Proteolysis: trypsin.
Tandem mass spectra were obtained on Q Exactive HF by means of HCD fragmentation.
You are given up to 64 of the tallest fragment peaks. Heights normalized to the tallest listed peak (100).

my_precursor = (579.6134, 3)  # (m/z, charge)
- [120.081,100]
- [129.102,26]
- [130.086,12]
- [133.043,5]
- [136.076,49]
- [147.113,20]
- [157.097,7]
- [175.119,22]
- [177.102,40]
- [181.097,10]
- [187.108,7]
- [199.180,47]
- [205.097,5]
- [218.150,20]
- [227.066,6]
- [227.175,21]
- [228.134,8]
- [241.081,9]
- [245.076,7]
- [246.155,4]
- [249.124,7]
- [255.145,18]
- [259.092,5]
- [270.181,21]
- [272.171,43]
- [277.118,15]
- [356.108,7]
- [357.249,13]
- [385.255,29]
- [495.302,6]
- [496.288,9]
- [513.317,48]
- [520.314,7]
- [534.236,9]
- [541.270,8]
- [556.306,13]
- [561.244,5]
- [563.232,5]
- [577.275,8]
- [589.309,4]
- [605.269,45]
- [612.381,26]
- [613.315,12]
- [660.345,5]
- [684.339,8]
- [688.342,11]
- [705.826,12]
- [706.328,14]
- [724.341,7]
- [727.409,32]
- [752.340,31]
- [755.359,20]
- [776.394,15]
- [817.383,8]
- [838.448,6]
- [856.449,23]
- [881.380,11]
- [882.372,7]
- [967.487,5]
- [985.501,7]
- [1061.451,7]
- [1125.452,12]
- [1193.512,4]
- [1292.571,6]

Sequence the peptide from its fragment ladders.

The 3+ precursor ion, m/z 579.6134, has neutral mass 1735.818 Da.

Stepping through the y ions from the C-terminus, beginning from water plus a proton (19.018):
y1 175.119: +156.101 = R
y2 272.171: +97.052 = P
y3 385.255: +113.084 = L/I
y4 513.317: +128.062 = Q
y5 612.381: +99.064 = V
y6 727.409: +115.028 = D
y7 856.449: +129.040 = E
y8 985.501: +129.052 = E
The whole peptide (MH+) lies 751.32 above the last y ion, matching an open gap

In the b series, reading runs from the N-terminus and begins at a proton (1.007):
b ion 534.236: +533.229 = an open gap
b ion 605.269: +71.033 = A
b ion 752.340: +147.071 = F
b ion 881.380: +129.040 = E
b ion 1125.452: +244.072 = a mass that would fit D + E, or M(+15.99) + P

What the steps support is [533.229 Da]AFEEDVQLPR; they leave the rest open. L stands for leucine or isoleucine, which have the same mass.

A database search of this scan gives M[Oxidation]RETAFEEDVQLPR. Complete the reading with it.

533.229 = M[Oxidation]RET (calculated 533.227)
The peptide's calculated mass is 1735.820 Da.

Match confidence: almost certain
Fragment assignments:
  120.08 immonium F
  513.32 y(4)
  605.27 b(5)
  272.17 y(2)
  727.41 y(6)
  752.34 b(6)
  385.26 y(3)
  612.38 y(5)
  856.45 y(7)
  175.12 y(1)
  255.15 y(2)-NH3
  277.12 internal-FE
  1125.45 b(9)
  881.38 b(7)
  688.34 b(6)-CH4SO
  241.08 internal-EE-H2O
  496.29 y(4)-NH3
  534.24 b(4)
  541.27 b(5)-CH4SO
  577.28 a(5)
  817.38 b(7)-CH4SO
  228.13 internal-VQ
  985.50 y(8)
  1061.45 b(9)-CH4SO
  724.34 a(6)
  249.12 internal-FE-CO
  245.08 internal-ED
  227.07 internal-ED-H2O
  838.45 y(7)-H2O
  495.30 y(4)-H2O
  259.09 internal-EE
  967.49 y(8)-H2O
  563.23 b(9)++